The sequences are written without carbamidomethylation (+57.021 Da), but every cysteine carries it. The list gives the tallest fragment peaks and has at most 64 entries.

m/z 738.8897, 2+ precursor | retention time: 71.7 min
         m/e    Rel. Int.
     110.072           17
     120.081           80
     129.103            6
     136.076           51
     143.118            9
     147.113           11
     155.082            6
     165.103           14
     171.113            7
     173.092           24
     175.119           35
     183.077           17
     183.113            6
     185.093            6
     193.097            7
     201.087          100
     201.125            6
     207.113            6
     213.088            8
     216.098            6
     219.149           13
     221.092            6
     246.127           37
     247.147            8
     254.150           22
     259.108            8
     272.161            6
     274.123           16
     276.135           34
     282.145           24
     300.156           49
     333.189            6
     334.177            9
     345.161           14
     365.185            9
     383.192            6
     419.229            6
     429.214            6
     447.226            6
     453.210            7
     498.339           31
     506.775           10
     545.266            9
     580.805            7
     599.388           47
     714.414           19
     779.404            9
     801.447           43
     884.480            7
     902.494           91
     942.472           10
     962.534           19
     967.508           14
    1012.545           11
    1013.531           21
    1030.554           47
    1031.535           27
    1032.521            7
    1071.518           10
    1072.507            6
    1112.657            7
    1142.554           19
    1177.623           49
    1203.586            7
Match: EAVFQTSDTPLLR (99%)
Mods: none
Precursor mass error: +1.9 ppm
Intensity explained: 65%
Bond coverage: 9 of 12
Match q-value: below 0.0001
Protein: Efflux transporter, RND family, MFP subunit (Pden_2653, A1B5E6)
Species: Paracoccus denitrificans
Neutral mass: 1475.765 Da
Marked peaks: {"y1": 175.119, "y4": 498.339, "y5": 599.388, "y6": 714.414, "y7": 801.447, "y8": 902.494, "y9": 1030.554, "y10": 1177.623, "b2": 201.087, "b3": 300.156, "b4": 447.226, "y8-18": 884.480, "y9-18": 1012.545, "y9-17": 1013.531, "y9-18(2+)": 506.775, "y10-17(2+)": 580.805, "b2-18": 183.077, "b3-18": 282.145, "b4-18": 429.214, "a2": 173.092, "a3": 272.161, "a4": 419.229, "AV-28 internal": 143.118, "AV internal": 171.113, "VF-28 internal": 219.149, "VF internal": 247.147, "FQ internal": 276.135, "F immonium": 120.081}

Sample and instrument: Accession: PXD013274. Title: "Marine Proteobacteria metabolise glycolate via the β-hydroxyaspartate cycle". Derived from Paracoccus denitrificans PD1222. The sample: strain: PD1222; material: cells; time: mid-exponential phase; extract: SDS lysate, tryptic peptides (SP3). The protein sample was treated with trypsin for digestion. Acquired on Q Exactive.